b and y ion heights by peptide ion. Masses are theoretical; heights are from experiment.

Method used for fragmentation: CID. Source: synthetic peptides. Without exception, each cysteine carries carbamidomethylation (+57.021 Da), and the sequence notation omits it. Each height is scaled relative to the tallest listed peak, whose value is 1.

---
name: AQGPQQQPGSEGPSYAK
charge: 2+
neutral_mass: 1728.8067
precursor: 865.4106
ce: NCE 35
mz: [257.1244, 354.1772, 381.2133, 448.2114, 468.2453, 482.2358, 560.7671, 565.2980, 610.2944, 622.3195, 624.7964, 688.8257, 737.3521, 738.3529, 751.3621, 765.8628, 829.8921, 835.4057, 838.3941, 892.4272, 895.4156, 979.4592, 992.4683, 1108.5018, 1120.5270, 1165.5232, 1248.5854, 1262.5760, 1349.6080, 1376.6440, 1473.6969, 1512.6714, 1530.7183, 1583.7085]
h: [0.002, 0.019, 0.012, 0.008, 0.004, 0.031, 0.001, 0.039, 0.048, 0.155, 0.005, 0.007, 0.167, 0.227, 0.052, 0.598, 0.014, 0.016, 0.035, 0.011, 0.036, 0.018, 1.000, 0.069, 0.130, 0.019, 0.049, 0.002, 0.011, 0.006, 0.009, 0.027, 0.032, 0.023]
label: ["b3", "b4", "y3", "y9 2+", "y4", "b5", "y11 2+", "y5", "b6", "y6", "y12 2+", "y13 2+", "y14 2+", "b7", "y7", "y15 2+", "y16 2+", "b8", "y8", "b9", "y9", "b10", "y10", "b11", "y11", "b12", "y12", "b13", "b14", "y13", "y14", "b15", "y15", "b16"]

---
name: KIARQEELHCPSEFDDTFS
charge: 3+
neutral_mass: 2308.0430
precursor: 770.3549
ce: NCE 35
mz: [235.1659, 242.1863, 253.1183, 299.1952, 313.2234, 354.1660, 363.7165, 428.2378, 469.1929, 469.3245, 484.7798, 553.3093, 584.2198, 597.3831, 633.3246, 725.3670, 726.4257, 731.2883, 789.8883, 792.3196, 855.4683, 856.8409, 860.3309, 863.4225, 920.9360, 947.3629, 968.5524, 978.4495, 998.9207, 1028.9733, 1034.4392, 1044.4156, 1090.9813, 1105.6113, 1204.4463, 1265.6420, 1341.5052]
h: [0.017, 0.004, 0.038, 0.005, 0.010, 0.020, 0.003, 0.021, 0.024, 0.024, 0.048, 0.072, 0.042, 0.037, 0.117, 0.035, 0.292, 0.040, 0.129, 0.026, 0.024, 0.015, 0.022, 0.122, 0.163, 0.018, 0.021, 0.333, 0.027, 1.000, 0.068, 0.044, 0.110, 0.025, 0.016, 0.020, 0.001]
label: ["b4 2+", "b2", "y2", "b5 2+", "b3", "y3", "b6 2+", "b7 2+", "y4", "b4", "b8 2+", "b9 2+", "y5", "b5", "b10 2+", "b12 2+", "b6", "y6", "b13 2+", "y13 2+", "b7", "y14 2+", "y7", "b14 2+", "b15 2+", "y8", "b8", "b16 2+", "y16 2+", "b17 2+", "y17 2+", "y9", "y18 2+", "b9", "y10", "b10", "y11"]

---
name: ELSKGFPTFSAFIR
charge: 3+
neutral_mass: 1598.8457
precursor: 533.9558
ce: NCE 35
mz: [175.1190, 218.1394, 243.1339, 253.6579, 258.1448, 288.2030, 297.1739, 330.1660, 331.6790, 370.7081, 380.2054, 421.2320, 435.2714, 458.2609, 469.7584, 504.2635, 506.3085, 515.2824, 543.2925, 547.7795, 571.8033, 583.2980, 593.3406, 635.8508, 656.8323, 662.3508, 679.3668, 713.3743, 735.9088, 740.4090, 759.4036, 841.4567, 860.4512, 938.5094, 1007.5197, 1094.5516, 1165.5887]
h: [0.033, 0.010, 0.028, 0.039, 0.003, 0.123, 0.182, 0.006, 0.003, 0.693, 0.011, 0.012, 0.936, 0.018, 0.526, 0.154, 0.582, 0.047, 0.035, 0.083, 0.037, 0.084, 1.000, 0.006, 0.038, 0.067, 0.257, 0.034, 0.015, 0.409, 0.003, 0.060, 0.076, 0.018, 0.023, 0.001, 0.001]
label: ["y1", "y3 2+", "b2", "y4 2+", "b5 2+", "y2", "y5 2+", "b3", "b6 2+", "y6 2+", "b7 2+", "y7 2+", "y3", "b4", "y8 2+", "b9 2+", "y4", "b5", "y9 2+", "b10 2+", "y10 2+", "b11 2+", "y5", "y11 2+", "b12 2+", "b6", "y12 2+", "b13 2+", "y13 2+", "y6", "b7", "y7", "b8", "y8", "b9", "b10", "b11"]

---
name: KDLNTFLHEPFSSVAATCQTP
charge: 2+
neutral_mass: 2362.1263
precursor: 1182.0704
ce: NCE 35
mz: [345.1768, 357.2133, 471.2562, 505.2075, 572.3038, 598.3090, 606.2552, 677.2923, 715.3591, 719.3723, 748.3294, 766.3459, 808.4094, 832.4564, 843.9279, 847.3978, 879.4465, 896.4222, 929.9703, 934.4299, 969.5153, 1009.9857, 1021.4619, 1060.5095, 1074.0149, 1098.5579, 1118.0229, 1124.5388, 1168.5303, 1195.6106, 1265.5830, 1342.6790, 1394.6256, 1429.7111, 1516.7430, 1531.6846, 1615.8115, 1644.7687, 1686.8486, 1757.8857, 1791.8370, 1858.9333, 1892.8848]
h: [0.002, 0.006, 0.007, 0.013, 0.007, 0.003, 0.004, 0.018, 0.010, 0.022, 0.022, 0.007, 0.010, 0.057, 0.009, 0.016, 0.045, 0.008, 0.040, 0.011, 0.144, 0.082, 0.019, 0.033, 0.292, 0.418, 0.141, 1.000, 0.004, 0.005, 0.155, 0.067, 0.033, 0.027, 0.030, 0.071, 0.120, 0.034, 0.115, 0.115, 0.009, 0.049, 0.007]
label: ["y3", "b3", "b4", "y4", "b5", "b10 2+", "y5", "y6", "b12 2+", "b6", "y7", "y14 2+", "b14 2+", "b7", "b15 2+", "y8", "b16 2+", "y16 2+", "b17 2+", "y9", "b8", "b18 2+", "y10", "y19 2+", "b19 2+", "b9", "y20 2+", "b20 2+", "y11", "b10", "y12", "b11", "y13", "b12", "b13", "y14", "b14", "y15", "b15", "b16", "y16", "b17", "y17"]

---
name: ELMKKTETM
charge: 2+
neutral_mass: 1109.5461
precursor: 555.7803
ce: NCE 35
mz: [243.1339, 251.1060, 305.1493, 315.6858, 366.2097, 369.1967, 374.1744, 380.1486, 430.7310, 434.7170, 481.2548, 491.2590, 502.2694, 609.2913, 630.3643, 731.4120, 737.3862, 860.4546, 868.4267, 961.5023, 981.5107]
h: [0.185, 0.339, 0.006, 0.013, 0.015, 0.076, 0.080, 0.036, 0.058, 0.631, 1.000, 0.734, 0.128, 0.433, 0.142, 0.077, 0.370, 0.298, 0.601, 0.096, 0.008]
label: ["b2", "y2", "y5 2+", "b5 2+", "b6 2+", "y6 2+", "b3", "y3", "b7 2+", "y7 2+", "b8 2+", "y8 2+", "b4", "y5", "b5", "b6", "y6", "b7", "y7", "b8", "y8"]

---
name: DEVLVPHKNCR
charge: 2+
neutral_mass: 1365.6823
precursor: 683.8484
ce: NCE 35
mz: [245.0768, 335.1496, 344.1452, 357.6768, 395.7083, 406.2032, 449.1925, 455.7374, 457.2293, 459.7558, 512.2795, 556.2977, 561.8137, 577.2875, 626.3350, 653.3505, 714.3464, 790.4094, 811.3992, 910.4676, 918.5043, 1023.5516, 1032.5472, 1122.6201, 1192.5779]
h: [0.094, 0.006, 0.236, 0.024, 0.006, 0.082, 0.031, 0.022, 0.235, 0.009, 0.038, 0.082, 0.085, 0.033, 0.085, 0.018, 0.030, 0.009, 1.000, 0.092, 0.046, 0.031, 0.003, 0.003, 0.001]
label: ["b2", "y2", "b3", "y5 2+", "b7 2+", "y6 2+", "y3", "y7 2+", "b4", "b8 2+", "y8 2+", "b5", "y9 2+", "y4", "y10 2+", "b6", "y5", "b7", "y6", "y7", "b8", "y8", "b9", "y9", "b10"]